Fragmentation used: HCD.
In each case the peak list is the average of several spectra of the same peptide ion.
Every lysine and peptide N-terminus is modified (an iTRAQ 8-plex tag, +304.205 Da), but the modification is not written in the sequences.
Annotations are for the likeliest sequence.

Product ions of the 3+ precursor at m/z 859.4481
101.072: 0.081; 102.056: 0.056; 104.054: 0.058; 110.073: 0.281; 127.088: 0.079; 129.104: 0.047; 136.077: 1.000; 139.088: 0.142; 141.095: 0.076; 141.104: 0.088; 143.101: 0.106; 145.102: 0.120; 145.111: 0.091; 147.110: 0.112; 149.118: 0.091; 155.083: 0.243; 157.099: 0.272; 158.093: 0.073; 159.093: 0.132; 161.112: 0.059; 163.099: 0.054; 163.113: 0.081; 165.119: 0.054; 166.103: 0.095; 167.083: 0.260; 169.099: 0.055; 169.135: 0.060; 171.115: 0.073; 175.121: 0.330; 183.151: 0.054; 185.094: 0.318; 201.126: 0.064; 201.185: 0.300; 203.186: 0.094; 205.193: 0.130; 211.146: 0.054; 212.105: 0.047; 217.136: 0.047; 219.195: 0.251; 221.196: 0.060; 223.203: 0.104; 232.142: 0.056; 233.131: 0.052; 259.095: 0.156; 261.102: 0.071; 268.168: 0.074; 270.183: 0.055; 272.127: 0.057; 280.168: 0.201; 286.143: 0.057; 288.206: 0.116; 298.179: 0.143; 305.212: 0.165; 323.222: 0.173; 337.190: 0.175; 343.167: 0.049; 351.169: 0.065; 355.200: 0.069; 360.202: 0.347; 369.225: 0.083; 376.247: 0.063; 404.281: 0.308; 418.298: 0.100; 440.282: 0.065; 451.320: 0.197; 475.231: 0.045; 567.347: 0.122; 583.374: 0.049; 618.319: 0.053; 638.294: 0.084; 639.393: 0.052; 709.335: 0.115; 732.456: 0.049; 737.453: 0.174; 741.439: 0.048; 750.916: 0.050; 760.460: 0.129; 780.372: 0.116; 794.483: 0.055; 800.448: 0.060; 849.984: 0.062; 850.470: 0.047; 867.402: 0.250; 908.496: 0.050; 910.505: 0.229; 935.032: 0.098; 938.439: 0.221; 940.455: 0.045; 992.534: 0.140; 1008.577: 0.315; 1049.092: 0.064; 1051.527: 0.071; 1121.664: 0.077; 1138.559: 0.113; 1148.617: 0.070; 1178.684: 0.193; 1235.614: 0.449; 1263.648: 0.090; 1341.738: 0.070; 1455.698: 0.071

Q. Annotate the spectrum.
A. 175.121 is y1; 232.142 is y2; 360.202 is y3; 475.231 is y4; 638.294 is y5; 709.335 is y6; 780.372 is y7; 867.402 is y8; 938.439 is y9; 1051.527 is y10; 1138.559 is y11; 1235.614 is y12; 1455.698 is y14; 404.281 is b1; 567.347 is b2; 737.453 is b4; 794.483 is b5; 1008.577 is b7; 1121.664 is b8; 1178.684 is b9; 1341.738 is b10; 158.093 is y1-NH3; 270.183 is internal VIG; 272.127 is internal VGD; 280.168 is internal PSL-H2O; 298.179 is internal PSL; 343.167 is internal AVGD; 101.072 is Q immonium; 136.077 is Y immonium; 305.212 is tag ion

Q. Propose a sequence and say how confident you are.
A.
#1 VYAVGDVIGYPSLASAAYDQGR | 99%